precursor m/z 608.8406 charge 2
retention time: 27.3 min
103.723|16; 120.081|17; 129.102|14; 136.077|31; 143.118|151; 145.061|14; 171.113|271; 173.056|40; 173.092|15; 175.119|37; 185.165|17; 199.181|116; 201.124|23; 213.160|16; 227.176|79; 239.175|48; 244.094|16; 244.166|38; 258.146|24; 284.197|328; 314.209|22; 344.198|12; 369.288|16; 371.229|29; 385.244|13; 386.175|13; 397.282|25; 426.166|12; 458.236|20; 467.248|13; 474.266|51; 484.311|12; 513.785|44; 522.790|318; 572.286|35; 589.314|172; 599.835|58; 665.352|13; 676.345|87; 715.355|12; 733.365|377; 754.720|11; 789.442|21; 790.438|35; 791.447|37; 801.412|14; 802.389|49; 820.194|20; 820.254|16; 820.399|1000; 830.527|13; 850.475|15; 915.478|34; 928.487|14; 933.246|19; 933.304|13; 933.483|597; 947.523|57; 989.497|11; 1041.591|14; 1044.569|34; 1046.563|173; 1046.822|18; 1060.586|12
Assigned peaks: 175.119 (y1); 589.314 (y5); 676.345 (y6); 733.365 (y7); 820.399 (y8); 933.483 (y9); 467.248 (y9^2); 1046.563 (y10); 171.113 (b2); 284.197 (b3); 397.282 (b4); 484.311 (b5); 572.286 (y5-NH3); 715.355 (y7-H2O); 802.389 (y8-H2O); 915.478 (y9-H2O); 458.236 (y9-H2O^2); 143.118 (a2); 369.288 (a4); 599.835 (precursor-H2O^2); 145.061 (SG internal); 185.165 (VI-CO internal); 199.181 (IL-CO internal); 201.124 (LS internal); 213.160 (VI internal); 227.176 (IL internal); 258.146 (LSG internal); 314.209 (ILS internal); 371.229 (ILSG internal)
Best candidate: AVILSGSPMSVR (prob. 0.99)
Share of listed intensity explained: 78% | Backbone bonds with an ion: 7 of 11 | Species: Cellulophaga lytica | Precursor neutral mass: 1215.667 Da

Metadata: The study covers Cellulophaga lytica and Pseudosulfitobacter pseudonitzschiae. Experimental condition: material: cells from agar colonies; medium: RMAR agar (1.2% agar). Digestion enzyme: trypsin. Instrument: Orbitrap Exploris 480; fragmentation: HCD.